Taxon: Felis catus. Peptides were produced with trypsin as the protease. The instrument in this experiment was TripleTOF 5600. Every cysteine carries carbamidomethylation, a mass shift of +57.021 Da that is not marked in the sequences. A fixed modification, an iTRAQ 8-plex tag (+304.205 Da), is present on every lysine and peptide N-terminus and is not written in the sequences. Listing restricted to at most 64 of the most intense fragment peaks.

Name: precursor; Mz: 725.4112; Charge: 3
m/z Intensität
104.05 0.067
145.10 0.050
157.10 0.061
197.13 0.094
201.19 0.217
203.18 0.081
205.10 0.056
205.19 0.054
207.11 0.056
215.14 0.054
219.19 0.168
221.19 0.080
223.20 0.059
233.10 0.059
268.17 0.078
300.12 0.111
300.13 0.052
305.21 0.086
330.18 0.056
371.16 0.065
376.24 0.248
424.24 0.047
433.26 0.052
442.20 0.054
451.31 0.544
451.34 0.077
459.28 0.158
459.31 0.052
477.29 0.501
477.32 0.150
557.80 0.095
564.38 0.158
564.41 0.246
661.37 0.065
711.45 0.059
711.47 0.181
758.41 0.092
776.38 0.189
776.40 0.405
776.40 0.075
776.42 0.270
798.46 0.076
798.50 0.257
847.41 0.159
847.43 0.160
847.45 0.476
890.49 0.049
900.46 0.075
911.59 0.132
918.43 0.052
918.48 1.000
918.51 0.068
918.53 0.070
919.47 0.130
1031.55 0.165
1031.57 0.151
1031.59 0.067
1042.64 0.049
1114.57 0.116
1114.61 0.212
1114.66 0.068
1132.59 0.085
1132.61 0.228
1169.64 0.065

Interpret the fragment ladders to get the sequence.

From precursor m/z 725.4112 and charge 3+, the neutral mass comes to 2173.212 Da.

y-ion series, C-terminus onward, starting at 19.018 (water plus a proton):
y1 451.31: +432.29 = K(+304.21)
y2 564.41: +113.10 = L/I
y3 711.47: +147.06 = F
y4 798.50: +87.03 = S
y5 911.59: +113.09 = L/I
y6 1042.64: +131.05 = M
From the last y ion to the whole peptide (MH+): 1131.58 = an unresolved gap

We read the b series from the N-terminus, starting from a proton (1.007):
b1 376.24: +375.23 = A with the terminal +304.21
b2 477.29: +101.05 = T
b4 661.37: +184.08 = tentatively P + S, order unknown
b5 776.40: +115.03 = D
b6 847.45: +71.05 = A
b7 918.48: +71.03 = A
b8 1031.57: +113.09 = L/I
b9 1132.61: +101.04 = T

The steps fix AT<gap 184.08>DAALTMLSFLK, where a mass stands for residues that they leave open. I and L are not distinguished.

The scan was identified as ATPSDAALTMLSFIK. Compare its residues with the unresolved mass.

- PS: calculated 184.085, observed 184.08
Whole peptide: calculated 2173.228 Da, measured 2173.212.

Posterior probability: 0.99
Identified fragments: Imm-M at 104.05 | LT-H2O internal at 197.13 | TM-CO internal at 205.10 | LT internal at 215.14 | TM internal at 233.10 | PSD internal at 300.12 | b1 at 376.24 | PSDAA internal at 442.20 | y1 at 451.31 | b2-H2O at 459.28 | b2 at 477.29 | y2 at 564.41 | b4 at 661.37 | y3 at 711.47 | b5-H2O at 758.41 | b5 at 776.40 | y4 at 798.50 | b6 at 847.45 | a7 at 890.49 | b7-H2O at 900.46 | y5 at 911.59 | b7 at 918.48 | b8 at 1031.57 | y6 at 1042.64 | b9-H2O at 1114.61 | b9 at 1132.61